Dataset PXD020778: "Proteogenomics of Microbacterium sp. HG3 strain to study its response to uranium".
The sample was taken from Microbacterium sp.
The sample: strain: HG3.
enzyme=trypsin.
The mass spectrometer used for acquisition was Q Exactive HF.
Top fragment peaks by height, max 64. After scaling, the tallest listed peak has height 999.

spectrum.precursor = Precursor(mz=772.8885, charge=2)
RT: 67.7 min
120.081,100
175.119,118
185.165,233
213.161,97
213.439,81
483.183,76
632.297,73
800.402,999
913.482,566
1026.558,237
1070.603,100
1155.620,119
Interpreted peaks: {"y1 +R": 175.12, "y7": 800.40, "y8 +L": 913.48, "y9 +I": 1026.56, "y10 +E": 1155.62, "b7": 632.30}
Best match: SSSGAEILPSPWSAR - 90%
Chemical formula: C67H105N19O23
Theoretical neutral mass: 1543.7631 Da
Intensity explained: 75%
Cleavages seen: 5 of 14
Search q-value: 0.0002
Order taken from the database: S1-A5, P9-A14